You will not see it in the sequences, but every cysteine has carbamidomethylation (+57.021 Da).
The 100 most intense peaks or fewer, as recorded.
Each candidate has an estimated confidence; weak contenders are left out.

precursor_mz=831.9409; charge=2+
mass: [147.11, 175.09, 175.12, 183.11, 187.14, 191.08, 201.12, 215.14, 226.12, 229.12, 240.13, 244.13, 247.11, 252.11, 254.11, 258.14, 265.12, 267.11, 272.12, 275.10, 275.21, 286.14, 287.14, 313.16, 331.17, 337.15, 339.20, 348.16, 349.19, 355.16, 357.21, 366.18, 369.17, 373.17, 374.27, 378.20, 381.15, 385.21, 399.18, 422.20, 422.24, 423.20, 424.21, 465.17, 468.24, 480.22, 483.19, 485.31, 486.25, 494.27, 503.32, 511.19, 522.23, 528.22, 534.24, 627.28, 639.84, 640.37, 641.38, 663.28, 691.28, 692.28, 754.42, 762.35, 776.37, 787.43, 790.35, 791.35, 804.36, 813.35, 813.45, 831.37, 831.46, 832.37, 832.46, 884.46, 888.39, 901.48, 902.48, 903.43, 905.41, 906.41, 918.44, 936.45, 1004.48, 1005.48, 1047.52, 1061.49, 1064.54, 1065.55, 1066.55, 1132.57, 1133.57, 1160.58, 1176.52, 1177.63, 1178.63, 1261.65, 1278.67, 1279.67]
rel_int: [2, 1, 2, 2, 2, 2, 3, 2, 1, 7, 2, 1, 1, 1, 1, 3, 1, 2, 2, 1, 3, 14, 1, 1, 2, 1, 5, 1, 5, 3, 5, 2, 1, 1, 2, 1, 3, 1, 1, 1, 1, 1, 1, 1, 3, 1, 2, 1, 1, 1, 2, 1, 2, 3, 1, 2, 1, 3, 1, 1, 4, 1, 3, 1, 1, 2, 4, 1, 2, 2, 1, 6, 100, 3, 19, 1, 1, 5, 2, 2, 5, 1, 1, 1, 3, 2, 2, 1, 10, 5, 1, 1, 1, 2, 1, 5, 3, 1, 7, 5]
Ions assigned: 147.11 [y1] | 275.21 [y2] | 374.27 [y3] | 503.32 [y4] | 640.37 [y5] | 754.42 [y6] | 901.48 [y7] | 1064.54 [y8] | 1177.63 [y9] | 1278.67 [y10] | 639.84 [y10^2+] | 229.12 [b2] | 286.14 [b3] | 385.21 [b4] | 486.25 [b5] | 485.31 [y4-18] | 884.46 [y7-17] | 1047.52 [y8-17] | 1261.65 [y10-17] | 468.24 [b5-18] | 201.12 [a2] | 258.14 [a3] | 357.21 [a4] | 187.14 [int TL-28] | 215.14 [int TL] | 252.11 [int NH] | 267.11 [int HE] | 272.12 [int DGV] | 348.16 [int HEV-18] | 366.18 [int HEV] | 373.17 [int DGVT] | 378.20 [int TLY] | 381.15 [int NHE] | 399.18 [int FNH] | 480.22 [int NHEV] | 494.27 [int HEVK] | 528.22 [int FNHE] | 287.14 [b3 M+1] | 641.38 [y5 M+1] | 902.48 [y7 M+1] | 1065.55 [y8 M+1] | 1066.55 [y8 M+2] | 1178.63 [y9 M+1] | 1279.67 [y10 M+1]
Sequences that fit: {"LDGVTLYFNHEVKK": 0.99}
Chemical formula: C77H119N19O22
Monoisotopic mass: 1661.8777 Da
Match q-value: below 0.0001
Protein's organism: Flavobacterium johnsoniae
Observed mass: 1661.867 Da
Order not fixed by the main ion series: L1-D2

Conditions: The analysed material came from Flavobacterium johnsoniae UW101. The study characterises the O-glycoproteome of the gliding Bacteroidota bacterium Flavobacterium johnsoniae, identifying glycosylation sites and the major glycan structure. Cells were fractionated into membrane (cell envelope), soluble and culture fluid fractions. Each fraction was separated by SDS-PAGE into 12 bands and analysed. Experimental condition: strain: UW101; material: soluble fraction; extract: SDS-PAGE gel bands, trypsin digest. The peptides result from digestion with trypsin. Tandem mass spectra were obtained on Orbitrap Fusion Lumos.